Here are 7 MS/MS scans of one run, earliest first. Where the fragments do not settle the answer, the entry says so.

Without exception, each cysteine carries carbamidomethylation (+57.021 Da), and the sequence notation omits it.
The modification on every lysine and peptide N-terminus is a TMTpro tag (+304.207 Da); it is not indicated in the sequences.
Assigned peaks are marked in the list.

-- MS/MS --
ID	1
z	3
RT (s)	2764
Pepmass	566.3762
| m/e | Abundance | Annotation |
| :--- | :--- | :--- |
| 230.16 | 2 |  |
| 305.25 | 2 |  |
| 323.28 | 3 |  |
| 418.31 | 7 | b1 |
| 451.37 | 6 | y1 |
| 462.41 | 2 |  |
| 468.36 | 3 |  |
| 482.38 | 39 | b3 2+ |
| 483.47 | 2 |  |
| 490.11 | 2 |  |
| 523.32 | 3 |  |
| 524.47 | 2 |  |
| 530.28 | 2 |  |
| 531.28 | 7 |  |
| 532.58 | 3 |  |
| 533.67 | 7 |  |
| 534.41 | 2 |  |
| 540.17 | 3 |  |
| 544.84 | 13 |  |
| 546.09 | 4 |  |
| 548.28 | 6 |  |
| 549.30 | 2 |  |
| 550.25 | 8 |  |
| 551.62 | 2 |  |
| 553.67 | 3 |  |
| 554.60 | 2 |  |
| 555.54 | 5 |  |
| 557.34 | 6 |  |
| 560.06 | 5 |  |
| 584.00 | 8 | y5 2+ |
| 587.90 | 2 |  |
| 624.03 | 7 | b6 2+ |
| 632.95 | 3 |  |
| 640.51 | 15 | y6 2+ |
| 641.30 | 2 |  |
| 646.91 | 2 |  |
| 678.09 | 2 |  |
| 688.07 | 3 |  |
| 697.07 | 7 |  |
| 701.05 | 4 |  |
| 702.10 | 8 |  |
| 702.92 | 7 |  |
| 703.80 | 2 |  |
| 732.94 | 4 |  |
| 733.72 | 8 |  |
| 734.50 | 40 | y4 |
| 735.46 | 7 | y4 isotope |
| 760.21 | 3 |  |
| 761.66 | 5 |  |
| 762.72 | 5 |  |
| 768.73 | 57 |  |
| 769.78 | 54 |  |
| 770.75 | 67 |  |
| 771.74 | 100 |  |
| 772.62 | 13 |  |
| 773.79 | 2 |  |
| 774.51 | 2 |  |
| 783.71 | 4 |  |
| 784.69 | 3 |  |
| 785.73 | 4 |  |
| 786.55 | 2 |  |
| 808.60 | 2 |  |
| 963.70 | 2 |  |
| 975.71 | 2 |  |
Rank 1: ILKPGEK
Est. probability: 85%
Could also be: none of these (15%)
PTMs: only the fixed ones
Calculated mass: 1696.1069 Da
Explained intensity: 21%
Bonds covered: 4 of 6
Measured neutral mass: 1696.107 Da
Order taken from the database: P4-E6

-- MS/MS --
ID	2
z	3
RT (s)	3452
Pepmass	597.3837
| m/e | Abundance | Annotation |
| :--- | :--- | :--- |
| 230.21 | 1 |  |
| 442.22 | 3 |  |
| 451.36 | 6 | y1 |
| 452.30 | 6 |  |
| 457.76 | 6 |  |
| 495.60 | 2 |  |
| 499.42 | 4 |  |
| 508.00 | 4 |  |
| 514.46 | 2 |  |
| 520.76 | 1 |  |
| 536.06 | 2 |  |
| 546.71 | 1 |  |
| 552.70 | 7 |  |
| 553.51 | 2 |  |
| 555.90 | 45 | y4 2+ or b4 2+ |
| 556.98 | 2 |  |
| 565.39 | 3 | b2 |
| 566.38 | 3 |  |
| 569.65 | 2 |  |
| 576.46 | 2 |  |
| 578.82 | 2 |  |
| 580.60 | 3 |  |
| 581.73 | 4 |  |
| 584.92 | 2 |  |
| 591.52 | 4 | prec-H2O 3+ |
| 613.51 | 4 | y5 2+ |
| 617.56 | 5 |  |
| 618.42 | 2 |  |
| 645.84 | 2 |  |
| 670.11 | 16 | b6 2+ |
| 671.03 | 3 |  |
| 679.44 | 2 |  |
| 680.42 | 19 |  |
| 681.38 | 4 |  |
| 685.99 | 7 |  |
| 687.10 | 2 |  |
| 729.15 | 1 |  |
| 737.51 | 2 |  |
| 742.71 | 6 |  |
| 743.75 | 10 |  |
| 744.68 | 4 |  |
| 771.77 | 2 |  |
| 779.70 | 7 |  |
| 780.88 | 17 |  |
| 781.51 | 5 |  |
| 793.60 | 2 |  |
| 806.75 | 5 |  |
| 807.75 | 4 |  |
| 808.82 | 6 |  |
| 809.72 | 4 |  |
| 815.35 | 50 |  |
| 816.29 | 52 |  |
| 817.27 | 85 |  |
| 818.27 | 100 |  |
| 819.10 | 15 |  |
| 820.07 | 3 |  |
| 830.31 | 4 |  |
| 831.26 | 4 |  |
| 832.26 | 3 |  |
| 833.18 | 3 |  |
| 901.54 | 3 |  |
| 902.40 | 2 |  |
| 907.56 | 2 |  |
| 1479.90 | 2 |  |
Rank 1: IFNKVEK
Est. probability: 80%
Could also be: none of these (20%)
Measured neutral mass: 1789.129 Da

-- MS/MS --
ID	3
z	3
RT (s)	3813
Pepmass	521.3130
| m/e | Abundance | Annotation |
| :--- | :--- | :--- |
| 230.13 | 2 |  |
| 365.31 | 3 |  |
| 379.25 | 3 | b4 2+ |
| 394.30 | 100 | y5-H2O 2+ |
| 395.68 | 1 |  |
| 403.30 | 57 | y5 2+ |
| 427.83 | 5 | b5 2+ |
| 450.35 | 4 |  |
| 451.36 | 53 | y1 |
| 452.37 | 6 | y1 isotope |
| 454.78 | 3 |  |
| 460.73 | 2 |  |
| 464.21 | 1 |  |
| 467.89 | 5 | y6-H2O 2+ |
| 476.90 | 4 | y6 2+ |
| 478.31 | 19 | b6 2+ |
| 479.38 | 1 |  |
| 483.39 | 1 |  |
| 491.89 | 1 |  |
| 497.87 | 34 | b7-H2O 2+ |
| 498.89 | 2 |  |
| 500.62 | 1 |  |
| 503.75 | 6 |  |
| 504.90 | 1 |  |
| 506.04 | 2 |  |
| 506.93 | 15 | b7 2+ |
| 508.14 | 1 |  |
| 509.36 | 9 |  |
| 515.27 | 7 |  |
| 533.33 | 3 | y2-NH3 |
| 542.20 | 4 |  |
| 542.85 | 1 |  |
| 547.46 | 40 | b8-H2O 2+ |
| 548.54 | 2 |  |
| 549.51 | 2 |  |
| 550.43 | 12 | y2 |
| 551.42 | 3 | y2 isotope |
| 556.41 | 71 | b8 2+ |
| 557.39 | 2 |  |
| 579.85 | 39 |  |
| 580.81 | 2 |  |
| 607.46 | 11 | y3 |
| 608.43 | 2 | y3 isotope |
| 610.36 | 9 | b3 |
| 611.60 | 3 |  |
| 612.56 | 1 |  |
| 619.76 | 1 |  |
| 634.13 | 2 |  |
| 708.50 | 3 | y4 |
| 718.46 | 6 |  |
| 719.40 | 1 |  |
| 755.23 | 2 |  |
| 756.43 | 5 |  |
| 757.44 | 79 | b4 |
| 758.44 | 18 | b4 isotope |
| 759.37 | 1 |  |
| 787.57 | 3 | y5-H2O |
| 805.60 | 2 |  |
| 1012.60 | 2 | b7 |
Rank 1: SAFFPTGVK
Est. probability: 99%
PTMs: only the fixed ones
Calculated mass: 1560.9161 Da
Explained intensity: 81%
Bonds covered: 6 of 8
Measured neutral mass: 1560.917 Da
Order taken from the database: S1-F3

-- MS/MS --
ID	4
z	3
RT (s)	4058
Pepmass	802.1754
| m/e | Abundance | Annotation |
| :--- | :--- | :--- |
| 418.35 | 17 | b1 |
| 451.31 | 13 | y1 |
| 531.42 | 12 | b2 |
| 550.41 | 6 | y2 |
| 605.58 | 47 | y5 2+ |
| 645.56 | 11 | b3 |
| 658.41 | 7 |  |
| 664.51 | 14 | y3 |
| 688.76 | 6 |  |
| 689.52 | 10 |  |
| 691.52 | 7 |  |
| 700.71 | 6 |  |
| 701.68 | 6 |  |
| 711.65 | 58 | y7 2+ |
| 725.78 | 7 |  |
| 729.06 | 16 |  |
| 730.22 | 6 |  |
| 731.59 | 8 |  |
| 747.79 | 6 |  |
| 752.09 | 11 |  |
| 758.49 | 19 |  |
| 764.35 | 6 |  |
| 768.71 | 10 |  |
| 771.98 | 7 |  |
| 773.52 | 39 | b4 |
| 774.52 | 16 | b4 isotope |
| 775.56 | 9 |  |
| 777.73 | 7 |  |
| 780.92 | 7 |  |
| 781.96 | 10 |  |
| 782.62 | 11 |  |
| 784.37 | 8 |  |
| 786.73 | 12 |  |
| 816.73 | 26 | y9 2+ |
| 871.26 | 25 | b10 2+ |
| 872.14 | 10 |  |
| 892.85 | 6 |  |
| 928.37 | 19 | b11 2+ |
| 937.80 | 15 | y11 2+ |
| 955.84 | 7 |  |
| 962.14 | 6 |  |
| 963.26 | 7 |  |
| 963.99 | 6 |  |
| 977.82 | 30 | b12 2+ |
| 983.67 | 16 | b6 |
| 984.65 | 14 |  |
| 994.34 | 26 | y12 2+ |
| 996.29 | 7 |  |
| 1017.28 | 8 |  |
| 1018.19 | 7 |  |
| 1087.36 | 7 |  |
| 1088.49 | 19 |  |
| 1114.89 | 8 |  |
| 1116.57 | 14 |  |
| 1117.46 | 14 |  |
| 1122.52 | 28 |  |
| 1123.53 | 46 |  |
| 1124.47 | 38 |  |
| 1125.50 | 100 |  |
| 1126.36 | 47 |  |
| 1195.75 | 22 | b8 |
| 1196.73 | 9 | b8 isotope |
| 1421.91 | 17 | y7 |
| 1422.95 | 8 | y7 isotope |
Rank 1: LINQPLPDLKNVK
Est. probability: 99%
PTMs: only the fixed ones
Calculated mass: 2403.5035 Da
Explained intensity: 43%
Bonds covered: 9 of 12
Measured neutral mass: 2403.504 Da
Order taken from the database: P5-L6, P7-D8, L9-K10

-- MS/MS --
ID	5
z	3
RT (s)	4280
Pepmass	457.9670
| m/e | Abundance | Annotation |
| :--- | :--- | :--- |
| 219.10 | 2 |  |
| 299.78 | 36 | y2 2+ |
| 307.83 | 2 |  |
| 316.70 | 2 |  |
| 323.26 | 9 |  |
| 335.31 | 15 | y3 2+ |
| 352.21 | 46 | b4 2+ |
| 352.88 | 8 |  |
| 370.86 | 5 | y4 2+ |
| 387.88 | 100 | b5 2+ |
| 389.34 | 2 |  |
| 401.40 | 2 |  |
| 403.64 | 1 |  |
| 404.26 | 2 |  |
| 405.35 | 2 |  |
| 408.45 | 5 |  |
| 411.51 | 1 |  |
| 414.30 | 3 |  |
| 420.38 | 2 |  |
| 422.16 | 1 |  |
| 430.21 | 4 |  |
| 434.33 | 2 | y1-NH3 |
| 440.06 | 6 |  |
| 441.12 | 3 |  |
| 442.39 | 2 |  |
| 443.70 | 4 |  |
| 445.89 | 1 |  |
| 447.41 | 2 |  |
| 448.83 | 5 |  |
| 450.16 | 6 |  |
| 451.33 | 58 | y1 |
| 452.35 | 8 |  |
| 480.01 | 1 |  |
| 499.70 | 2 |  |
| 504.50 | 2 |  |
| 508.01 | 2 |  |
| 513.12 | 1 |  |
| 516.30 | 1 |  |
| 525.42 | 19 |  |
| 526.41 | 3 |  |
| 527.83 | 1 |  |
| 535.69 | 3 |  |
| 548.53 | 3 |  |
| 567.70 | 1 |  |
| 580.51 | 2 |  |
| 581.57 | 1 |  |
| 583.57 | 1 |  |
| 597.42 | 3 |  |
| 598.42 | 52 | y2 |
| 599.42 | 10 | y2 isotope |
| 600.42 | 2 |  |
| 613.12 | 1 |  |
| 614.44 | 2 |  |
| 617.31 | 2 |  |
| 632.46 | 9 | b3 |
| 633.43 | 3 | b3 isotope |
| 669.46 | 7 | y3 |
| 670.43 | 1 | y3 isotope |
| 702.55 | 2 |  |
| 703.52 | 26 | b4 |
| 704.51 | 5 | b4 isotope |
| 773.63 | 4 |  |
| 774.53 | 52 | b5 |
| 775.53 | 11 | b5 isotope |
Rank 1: ITLAAFK
Est. probability: 90%
PTMs: only the fixed ones
Calculated mass: 1370.8783 Da
Explained intensity: 75%
Bonds covered: 4 of 6
Measured neutral mass: 1370.879 Da
Order taken from the database: I1-L3

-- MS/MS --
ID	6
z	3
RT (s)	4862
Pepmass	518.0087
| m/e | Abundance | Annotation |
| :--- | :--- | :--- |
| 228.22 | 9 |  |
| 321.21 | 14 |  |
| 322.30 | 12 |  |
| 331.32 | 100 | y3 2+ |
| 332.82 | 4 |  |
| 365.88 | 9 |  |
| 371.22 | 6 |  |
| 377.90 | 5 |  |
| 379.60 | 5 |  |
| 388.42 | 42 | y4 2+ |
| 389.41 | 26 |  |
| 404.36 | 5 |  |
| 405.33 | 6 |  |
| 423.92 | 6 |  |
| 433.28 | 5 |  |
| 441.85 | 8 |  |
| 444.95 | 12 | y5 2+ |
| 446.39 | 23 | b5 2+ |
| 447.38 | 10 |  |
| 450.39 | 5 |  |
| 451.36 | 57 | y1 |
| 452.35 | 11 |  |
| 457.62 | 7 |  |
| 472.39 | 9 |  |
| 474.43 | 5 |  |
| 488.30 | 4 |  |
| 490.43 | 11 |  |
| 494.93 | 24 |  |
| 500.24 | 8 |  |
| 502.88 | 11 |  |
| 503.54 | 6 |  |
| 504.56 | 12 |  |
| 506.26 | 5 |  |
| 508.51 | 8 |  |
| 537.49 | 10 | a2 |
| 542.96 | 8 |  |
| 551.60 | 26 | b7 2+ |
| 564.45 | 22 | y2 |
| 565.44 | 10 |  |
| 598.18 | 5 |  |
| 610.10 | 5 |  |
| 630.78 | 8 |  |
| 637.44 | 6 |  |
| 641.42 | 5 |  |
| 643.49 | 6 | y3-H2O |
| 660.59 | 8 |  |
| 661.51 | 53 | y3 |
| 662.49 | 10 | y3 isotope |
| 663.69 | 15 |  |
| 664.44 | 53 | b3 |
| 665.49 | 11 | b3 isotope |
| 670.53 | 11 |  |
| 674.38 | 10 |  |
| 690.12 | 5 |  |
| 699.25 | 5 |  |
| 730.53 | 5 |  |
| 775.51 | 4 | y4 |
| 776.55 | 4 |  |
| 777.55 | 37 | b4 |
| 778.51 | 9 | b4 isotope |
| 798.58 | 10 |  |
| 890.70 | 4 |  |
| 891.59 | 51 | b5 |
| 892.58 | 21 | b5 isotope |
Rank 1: FLVLNPIK
Est. probability: 99%
PTMs: only the fixed ones
Calculated mass: 1551.0045 Da
Explained intensity: 59%
Bonds covered: 5 of 7
Measured neutral mass: 1551.004 Da
Order taken from the database: F1-V3

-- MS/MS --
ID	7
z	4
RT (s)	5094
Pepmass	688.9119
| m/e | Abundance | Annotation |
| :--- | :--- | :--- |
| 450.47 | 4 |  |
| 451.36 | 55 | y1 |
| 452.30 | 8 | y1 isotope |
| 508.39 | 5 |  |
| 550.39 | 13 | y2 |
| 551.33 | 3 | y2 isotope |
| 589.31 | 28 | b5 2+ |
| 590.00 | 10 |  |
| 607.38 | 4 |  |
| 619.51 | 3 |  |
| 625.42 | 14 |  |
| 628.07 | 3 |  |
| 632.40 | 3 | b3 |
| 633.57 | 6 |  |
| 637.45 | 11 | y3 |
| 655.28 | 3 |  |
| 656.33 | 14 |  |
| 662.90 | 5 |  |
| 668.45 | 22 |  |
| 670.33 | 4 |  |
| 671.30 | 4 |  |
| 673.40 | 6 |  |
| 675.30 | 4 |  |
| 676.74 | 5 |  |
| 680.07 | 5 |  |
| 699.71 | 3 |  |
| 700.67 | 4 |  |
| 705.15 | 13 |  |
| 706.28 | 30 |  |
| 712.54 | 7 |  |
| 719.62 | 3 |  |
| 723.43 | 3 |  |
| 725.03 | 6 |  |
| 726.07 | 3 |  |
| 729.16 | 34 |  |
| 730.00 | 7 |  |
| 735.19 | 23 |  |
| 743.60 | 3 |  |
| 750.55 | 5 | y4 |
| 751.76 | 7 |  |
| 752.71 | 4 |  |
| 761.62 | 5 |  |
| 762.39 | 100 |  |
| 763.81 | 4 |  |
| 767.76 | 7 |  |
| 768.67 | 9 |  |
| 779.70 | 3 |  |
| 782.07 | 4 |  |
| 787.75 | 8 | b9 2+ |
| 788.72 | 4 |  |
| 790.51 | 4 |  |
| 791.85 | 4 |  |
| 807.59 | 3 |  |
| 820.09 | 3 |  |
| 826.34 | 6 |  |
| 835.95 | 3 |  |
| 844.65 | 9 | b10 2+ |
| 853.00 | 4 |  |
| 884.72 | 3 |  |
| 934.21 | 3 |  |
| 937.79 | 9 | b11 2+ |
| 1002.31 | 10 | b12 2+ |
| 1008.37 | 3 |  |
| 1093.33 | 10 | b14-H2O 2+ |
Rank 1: MPVIKPDIANWELSVK
Est. probability: 99%
PTMs: only the fixed ones
Calculated mass: 2751.6179 Da
Explained intensity: 28%
Bonds covered: 9 of 15
Measured neutral mass: 2751.618 Da
Order taken from the database: M1-V3, I4-K5, P6-A9

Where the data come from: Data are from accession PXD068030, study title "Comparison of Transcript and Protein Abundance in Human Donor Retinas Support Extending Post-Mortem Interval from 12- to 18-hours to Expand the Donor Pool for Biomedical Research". Biological source: Homo sapiens. Experimental condition: material: retina (macular punch inferior to fovea); mixed in multiplex: post-mortem interval 12 h and 18 h, 7 donors; fraction: high pH fraction 40% acetonitrile. The protease used was trypsin. Spectra from Orbitrap Eclipse, fragmentation method CID. Fragment masses are of low resolution, good to about 0.5 m/z.